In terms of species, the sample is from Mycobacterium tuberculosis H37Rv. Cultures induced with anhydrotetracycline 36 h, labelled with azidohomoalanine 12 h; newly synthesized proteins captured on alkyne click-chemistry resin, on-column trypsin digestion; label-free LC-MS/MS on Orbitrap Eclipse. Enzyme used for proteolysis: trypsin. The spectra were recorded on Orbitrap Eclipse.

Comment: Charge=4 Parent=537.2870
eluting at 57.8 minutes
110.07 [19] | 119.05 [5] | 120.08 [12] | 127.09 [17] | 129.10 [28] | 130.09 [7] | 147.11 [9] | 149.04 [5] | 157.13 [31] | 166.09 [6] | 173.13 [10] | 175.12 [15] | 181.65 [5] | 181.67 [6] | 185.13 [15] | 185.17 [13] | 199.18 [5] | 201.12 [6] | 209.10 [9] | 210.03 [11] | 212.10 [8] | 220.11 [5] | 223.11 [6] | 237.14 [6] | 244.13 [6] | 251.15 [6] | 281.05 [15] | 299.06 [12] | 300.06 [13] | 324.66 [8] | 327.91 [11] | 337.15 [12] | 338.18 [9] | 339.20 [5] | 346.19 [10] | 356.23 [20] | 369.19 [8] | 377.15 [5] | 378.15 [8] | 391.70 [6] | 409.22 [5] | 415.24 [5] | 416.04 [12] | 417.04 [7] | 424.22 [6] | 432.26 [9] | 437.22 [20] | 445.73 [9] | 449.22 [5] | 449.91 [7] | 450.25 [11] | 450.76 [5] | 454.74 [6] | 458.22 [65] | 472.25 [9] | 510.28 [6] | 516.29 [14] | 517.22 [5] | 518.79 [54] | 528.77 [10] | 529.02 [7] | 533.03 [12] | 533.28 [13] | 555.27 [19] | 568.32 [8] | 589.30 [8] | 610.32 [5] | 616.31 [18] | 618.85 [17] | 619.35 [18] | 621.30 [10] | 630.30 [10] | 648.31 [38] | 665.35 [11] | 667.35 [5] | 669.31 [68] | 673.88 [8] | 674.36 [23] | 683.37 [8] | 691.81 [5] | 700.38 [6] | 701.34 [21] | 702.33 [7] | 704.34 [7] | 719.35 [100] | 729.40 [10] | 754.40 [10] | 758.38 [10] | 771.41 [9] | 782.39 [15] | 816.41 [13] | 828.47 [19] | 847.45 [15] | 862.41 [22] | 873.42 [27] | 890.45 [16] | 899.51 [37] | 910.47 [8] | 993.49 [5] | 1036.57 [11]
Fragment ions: 110.07 [immonium H]; 129.10 [y1-H2O]; 130.09 [y1-NH3]; 147.11 [y1]; 212.10 [int PGG]; 244.13 [y2-NH3]; 338.18 [int TVH]; 346.19 [y10 3+]; 391.70 [b6 2+]; 409.22 [int TVHA]; 450.25 [y9 2+]; 458.22 [b3]; 472.25 [y5]; 510.28 [y10-NH3 2+]; 518.79 [y10 2+]; 533.03 [parent-NH3 4+]; 533.28 [parent-NH3 4+ M+1]; 555.27 [b4]; 568.32 [y11 2+]; 610.32 [b16 3+]; 618.85 [y12 2+]; 619.35 [y12 2+ M+1]; 667.35 [b18 3+]; 669.31 [b5]; 673.88 [y13-H2O 2+]; 674.36 [y13-NH3 2+]; 729.40 [y7]; 754.40 [a6]; 782.39 [b6]; 828.47 [y8]; 899.51 [y9]; 910.47 [b7]; 993.49 [b8-H2O]; 1036.57 [y10]
What it could be: {"RWDPNIQTVHAVTRPGGNK": "99%"}
Mass error: -0.1 ppm; Backbone bonds with an ion: 13 of 18; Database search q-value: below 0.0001; From protein: Large ribosomal subunit protein bL28C (rpmB3, P0DV54); Measured neutral mass: 2145.119 Da